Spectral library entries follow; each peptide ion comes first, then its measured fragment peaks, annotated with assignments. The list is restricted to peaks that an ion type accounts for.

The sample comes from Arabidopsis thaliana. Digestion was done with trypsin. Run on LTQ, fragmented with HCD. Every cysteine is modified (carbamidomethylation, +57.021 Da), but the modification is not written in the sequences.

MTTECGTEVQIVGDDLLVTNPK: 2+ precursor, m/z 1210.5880
> mass=129.10, height=6 = y1-H2O
> mass=133.04, height=7 = immonium C(cam)
> mass=147.11, height=8 = y1
> mass=226.15, height=12 = y2-H2O
> mass=231.10, height=12 = int TE
> mass=233.09, height=12 = b2
> mass=244.16, height=75 = y2
> mass=301.09, height=8 = int CGT-H2O
> mass=316.13, height=20 = b3-H2O
> mass=319.11, height=7 = int CGT
> mass=341.18, height=9 = y3-NH3
> mass=358.21, height=40 = y3
> mass=391.13, height=11 = int TEC
> mass=442.23, height=7 = y4-NH3
> mass=445.17, height=16 = b4-H2O
> mass=448.15, height=19 = int TECG
> mass=459.26, height=79 = y4
> mass=463.18, height=14 = b4
> mass=558.32, height=46 = y5
> mass=605.20, height=7 = b5-H2O
> mass=623.21, height=9 = b5
> mass=662.22, height=7 = b6-H2O
> mass=671.41, height=21 = y6
> mass=763.27, height=13 = b7-H2O
> mass=781.28, height=7 = b7
> mass=784.49, height=17 = y7
> mass=892.31, height=22 = b8-H2O
> mass=899.53, height=15 = y8
> mass=991.38, height=16 = b9-H2O
> mass=1009.39, height=15 = b9
> mass=1014.55, height=12 = y9
> mass=1071.57, height=100 = y10
> mass=1119.45, height=8 = b10-H2O
> mass=1137.44, height=9 = b10
> mass=1170.63, height=78 = y11
> mass=1250.54, height=8 = b11
> mass=1283.72, height=43 = y12
> mass=1394.75, height=24 = y13-NH3
> mass=1411.78, height=44 = y13
> mass=1510.84, height=29 = y14
> mass=1639.89, height=13 = y15
> mass=1797.97, height=9 = y17
Estimated confidence: 99%